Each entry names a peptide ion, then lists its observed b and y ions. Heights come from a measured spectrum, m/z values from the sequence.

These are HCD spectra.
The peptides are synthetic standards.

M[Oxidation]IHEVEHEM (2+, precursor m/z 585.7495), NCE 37
150.058 [20.8] [y_1+]
398.186 [26.7] [b_3+]
416.160 [38.4] [y_3+]
446.703 [23.9] [b_7++]
455.690 [50.3] [y_7++]
527.228 [39.2] [b_4+]
626.297 [31.7] [b_5+]
755.339 [100.0] [b_6+]
773.313 [24.8] [y_6+]
892.398 [17.1] [b_7+]
910.372 [47.4] [y_7+]

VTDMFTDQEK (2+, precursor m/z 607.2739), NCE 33
147.113 [5.0] [y_1+]
201.123 [46.5] [b_2+]
276.155 [7.2] [y_2+]
316.150 [50.5] [b_3+]
384.182 [0.9] [y_6++]
404.214 [15.9] [y_3+]
447.191 [3.1] [b_4+]
449.702 [1.1] [y_7++]
519.241 [23.0] [y_4+]
557.740 [0.7] [y_9++]
594.259 [1.5] [b_5+]
620.289 [62.1] [y_5+]
767.357 [77.1] [y_6+]
898.398 [45.1] [y_7+]
1013.424 [100.0] [y_8+]
1114.472 [46.2] [y_9+]

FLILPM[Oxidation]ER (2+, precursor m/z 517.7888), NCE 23
175.119 [1.0] [y_1+]
261.160 [70.3] [b_2+]
274.628 [5.0] [y_4++]
331.171 [2.8] [y_5++]
374.244 [44.8] [b_3+]
387.713 [10.2] [y_6++]
444.255 [4.9] [y_7++]
487.328 [13.1] [b_4+]
548.250 [78.6] [y_4+]
661.334 [54.9] [y_5+]
774.418 [100.0] [y_6+]
887.502 [3.7] [y_7+]

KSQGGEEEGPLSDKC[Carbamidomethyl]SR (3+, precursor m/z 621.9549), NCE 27
175.119 [3.5] [y_1+]
216.134 [7.6] [b_2+]
262.151 [1.8] [y_2+]
275.642 [16.3] [y_4++]
333.155 [1.9] [y_5++]
344.193 [4.5] [b_3+]
358.664 [2.3] [b_7++]
376.671 [13.6] [y_6++]
422.182 [9.5] [y_3+]
423.185 [3.2] [b_8++]
451.696 [5.1] [b_9++]
458.236 [2.0] [b_5+]
481.740 [32.0] [y_8++]
500.223 [8.6] [b_10++]
510.251 [69.4] [y_9++]
550.277 [12.0] [y_4+]
556.765 [1.8] [b_11++]
574.772 [14.7] [y_10++]
587.278 [6.3] [b_6+]
600.281 [3.8] [b_12++]
639.293 [7.7] [y_11++]
665.304 [14.1] [y_5+]
703.814 [3.4] [y_12++]
716.321 [12.4] [b_7+]
732.325 [9.1] [y_13++]
752.336 [36.4] [y_6+]
760.836 [36.9] [y_14++]
824.865 [26.9] [y_15++]
845.364 [19.4] [b_8+]
845.373 [19.4] [b_16++]
865.420 [8.6] [y_7+]
868.381 [100.0] [y_16++]
902.385 [25.3] [b_9+]
962.472 [6.4] [y_8+]
1019.494 [7.1] [y_9+]
1112.522 [3.1] [b_11+]
1148.536 [2.3] [y_10+]
1314.581 [3.3] [b_13+]

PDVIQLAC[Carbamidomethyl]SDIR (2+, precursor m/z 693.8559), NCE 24
175.119 [45.3] [y_1+]
213.087 [79.9] [b_2+]
288.203 [65.3] [y_2+]
312.155 [100.0] [b_3+]
425.239 [62.9] [b_4+]
490.262 [29.4] [y_4+]
553.298 [47.4] [b_5+]
645.330 [26.3] [y_11++]
650.293 [65.0] [y_5+]
666.382 [62.6] [b_6+]
721.330 [87.2] [y_6+]
834.414 [82.7] [y_7+]
962.472 [82.7] [y_8+]
1075.556 [42.7] [y_9+]
1099.509 [46.7] [b_10+]

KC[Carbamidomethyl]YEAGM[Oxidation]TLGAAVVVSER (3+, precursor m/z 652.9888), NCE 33
175.119 [19.4] [y_1+]
289.133 [2.3] [b_2+]
304.162 [2.7] [y_2+]
391.194 [16.4] [y_3+]
428.670 [3.0] [b_7++]
452.196 [2.1] [b_3+]
479.194 [4.1] [b_8++]
490.262 [33.2] [y_4+]
564.247 [10.1] [b_10++]
581.239 [2.9] [b_4+]
589.330 [62.2] [y_5+]
599.765 [2.8] [b_11++]
653.345 [54.4] [y_13++]
688.399 [43.1] [y_6+]
709.297 [15.5] [b_6+]
759.436 [38.9] [y_7+]
830.473 [17.3] [y_8+]
856.333 [10.0] [b_7+]
887.495 [100.0] [y_9+]
957.380 [23.5] [b_8+]
1000.579 [9.7] [y_10+]
1101.626 [3.3] [y_11+]
1127.486 [2.6] [b_10+]